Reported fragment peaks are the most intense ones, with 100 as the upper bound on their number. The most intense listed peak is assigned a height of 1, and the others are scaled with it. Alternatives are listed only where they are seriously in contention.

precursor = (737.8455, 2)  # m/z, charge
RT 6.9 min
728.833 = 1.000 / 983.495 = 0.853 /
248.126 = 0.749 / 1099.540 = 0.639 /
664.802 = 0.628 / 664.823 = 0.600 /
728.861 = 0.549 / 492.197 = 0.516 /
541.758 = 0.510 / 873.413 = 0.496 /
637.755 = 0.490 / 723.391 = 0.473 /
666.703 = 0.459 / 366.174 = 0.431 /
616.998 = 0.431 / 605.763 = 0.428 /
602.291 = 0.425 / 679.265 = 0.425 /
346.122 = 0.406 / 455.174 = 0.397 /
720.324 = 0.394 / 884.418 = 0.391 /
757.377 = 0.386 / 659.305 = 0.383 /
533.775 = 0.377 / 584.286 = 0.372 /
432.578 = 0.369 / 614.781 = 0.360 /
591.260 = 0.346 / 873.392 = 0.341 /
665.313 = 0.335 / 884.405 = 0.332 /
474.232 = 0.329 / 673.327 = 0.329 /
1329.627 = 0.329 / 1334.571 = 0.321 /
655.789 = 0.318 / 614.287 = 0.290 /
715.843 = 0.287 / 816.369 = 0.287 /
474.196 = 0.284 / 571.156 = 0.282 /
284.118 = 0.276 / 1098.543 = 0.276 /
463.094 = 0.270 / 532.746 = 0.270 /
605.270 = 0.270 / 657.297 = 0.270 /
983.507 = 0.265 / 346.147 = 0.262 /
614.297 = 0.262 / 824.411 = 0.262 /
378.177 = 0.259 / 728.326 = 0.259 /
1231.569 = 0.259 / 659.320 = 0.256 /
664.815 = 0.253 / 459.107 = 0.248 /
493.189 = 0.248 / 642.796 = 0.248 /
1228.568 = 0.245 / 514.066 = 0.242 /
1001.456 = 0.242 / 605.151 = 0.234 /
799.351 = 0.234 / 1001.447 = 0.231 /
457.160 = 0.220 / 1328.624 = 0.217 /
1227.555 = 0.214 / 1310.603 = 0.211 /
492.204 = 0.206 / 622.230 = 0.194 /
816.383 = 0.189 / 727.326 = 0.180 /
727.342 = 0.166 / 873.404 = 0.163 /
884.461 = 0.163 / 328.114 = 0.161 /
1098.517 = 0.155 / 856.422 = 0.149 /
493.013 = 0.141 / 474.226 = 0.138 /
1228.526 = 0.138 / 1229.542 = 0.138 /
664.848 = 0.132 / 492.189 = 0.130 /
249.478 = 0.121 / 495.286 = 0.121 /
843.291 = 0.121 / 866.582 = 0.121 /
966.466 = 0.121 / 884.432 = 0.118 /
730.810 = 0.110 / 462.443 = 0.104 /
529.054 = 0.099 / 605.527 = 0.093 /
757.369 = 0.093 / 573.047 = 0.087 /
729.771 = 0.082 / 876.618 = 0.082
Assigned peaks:
248.126 y2+
492.197 y4+
591.260 y5+
816.369 y7+
873.392 y8+
1001.456 y9+
474.232 b4+
602.291 b5+
659.305 b6+
884.418 b8+
983.495 b9+
1098.517 b10+
1227.555 b11+
614.287 b11++
1328.624 b12+
664.802 b12++
799.351 y7-NH3+
584.286 b5-H2O+
966.466 b9-NH3+
605.270 b11-H2O++
605.763 b11-NH3++
1310.603 b12-H2O+
856.422 a8+
728.833 p-H2O++
1228.568 b11+ 13C
1329.627 b12+ 13C
Peptide: SRTEQGPQVDETQ
Assignment confidence: firm, 99%
PTMs: none
Chemical formula: C58H95N19O26
Matched intensity: 33%
From protein: Aldehyde dehydrogenase, mitochondrial (Aldh2, P47738)
Location: 356-368
Observed mass: 1473.676 Da
Residues the ladder does not order: S1-E4, P7-Q8

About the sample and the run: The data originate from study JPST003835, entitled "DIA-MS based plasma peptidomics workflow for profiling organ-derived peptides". Source organism: Mus musculus. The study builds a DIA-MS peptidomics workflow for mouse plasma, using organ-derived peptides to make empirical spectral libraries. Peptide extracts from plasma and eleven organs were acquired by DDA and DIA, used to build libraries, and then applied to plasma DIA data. Conditions of this sample: material: liver; extract: endogenous peptide extract. Take into account that no protease digestion was applied to these peptides. Mass spectrometer: timsTOF HT.